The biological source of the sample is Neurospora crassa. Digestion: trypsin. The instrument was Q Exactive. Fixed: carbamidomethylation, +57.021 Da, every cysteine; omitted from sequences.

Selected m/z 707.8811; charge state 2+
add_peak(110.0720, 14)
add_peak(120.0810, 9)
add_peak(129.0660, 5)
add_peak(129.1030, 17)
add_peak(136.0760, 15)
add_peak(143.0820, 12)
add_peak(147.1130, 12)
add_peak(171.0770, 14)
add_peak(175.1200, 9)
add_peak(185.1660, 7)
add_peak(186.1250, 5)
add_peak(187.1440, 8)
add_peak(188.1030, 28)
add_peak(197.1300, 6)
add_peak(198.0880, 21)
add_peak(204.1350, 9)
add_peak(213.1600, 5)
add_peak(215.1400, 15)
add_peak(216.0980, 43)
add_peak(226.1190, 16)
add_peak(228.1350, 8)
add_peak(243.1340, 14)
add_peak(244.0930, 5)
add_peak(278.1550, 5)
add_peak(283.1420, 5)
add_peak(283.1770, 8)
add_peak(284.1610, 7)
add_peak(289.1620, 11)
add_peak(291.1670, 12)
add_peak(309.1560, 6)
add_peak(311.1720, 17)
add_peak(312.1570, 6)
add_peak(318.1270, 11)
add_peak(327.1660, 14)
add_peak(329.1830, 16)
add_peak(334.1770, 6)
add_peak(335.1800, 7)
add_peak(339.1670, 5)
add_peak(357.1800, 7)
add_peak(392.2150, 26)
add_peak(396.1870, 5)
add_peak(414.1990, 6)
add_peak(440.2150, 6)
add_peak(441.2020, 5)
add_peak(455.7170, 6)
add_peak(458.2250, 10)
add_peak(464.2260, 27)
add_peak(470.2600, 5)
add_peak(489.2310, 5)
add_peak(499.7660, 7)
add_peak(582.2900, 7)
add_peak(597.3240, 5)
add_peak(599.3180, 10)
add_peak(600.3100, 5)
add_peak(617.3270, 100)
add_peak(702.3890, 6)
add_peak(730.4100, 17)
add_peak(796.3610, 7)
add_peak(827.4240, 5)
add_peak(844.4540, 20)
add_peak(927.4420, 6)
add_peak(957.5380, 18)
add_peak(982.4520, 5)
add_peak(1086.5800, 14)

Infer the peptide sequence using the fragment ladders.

With a charge of 2+, the precursor at m/z 707.8811 amounts to 1413.748 Da as a neutral molecule.

Here is the y series, read from the C-terminus and starting from water plus a proton (19.018):
y1 147.1130: +128.0952 = K
y2 204.1350: +57.0220 = G
y3 291.1670: +87.0320 = S
y4 392.2150: +101.0480 = T
y6 617.3270: +225.1120 = a gap consistent with P + Q
y7 730.4100: +113.0830 = L/I
y8 844.4540: +114.0440 = N
y9 957.5380: +113.0840 = L/I
y10 1086.5800: +129.0420 = E
Beyond the last y ion, up to the whole peptide (MH+): 328.17 = a gap, not read here

b series read N-terminus first; origin at a proton (1.007):
b2 216.0980: +215.0907 = a gap consistent with N + T, or Q + S
b3 329.1830: +113.0850 = L/I
b4 458.2250: +129.0420 = E

What the steps support is (215.0907 Da)LELNL(225.1120 Da)TSGK; they leave the rest open. Any L could be I.

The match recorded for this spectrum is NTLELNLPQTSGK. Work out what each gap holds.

NT weighs 215.091, for the gap of 215.0907.
PQ weighs 225.111, for the gap of 225.1120.
The peptide's calculated mass is 1413.746 Da.

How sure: confident
Assigned peaks:
  129.1030 y1-H2O
  147.1130 y1
  186.1250 y2-H2O
  187.1440 int TL-CO
  188.1030 a2
  197.1300 int TL-H2O
  198.0880 b2-H2O
  204.1350 y2
  215.1400 int TL
  216.0980 b2
  226.1190 int PQ
  228.1350 int LN
  243.1340 int LE
  291.1670 y3
  309.1560 int PQT-H2O
  311.1720 b3-H2O
  312.1570 b3-NH3
  327.1660 int PQT
  329.1830 b3
  339.1670 int ELN-H2O
  357.1800 int ELN
  392.2150 y4
  414.1990 int PQTS
  440.2150 b4-H2O
  441.2020 b4-NH3
  458.2250 b4
  470.2600 int LELN
  599.3180 y6-H2O
  617.3270 y6
  730.4100 y7
  827.4240 y8-NH3
  844.4540 y8
  957.5380 y9
  1086.5800 y10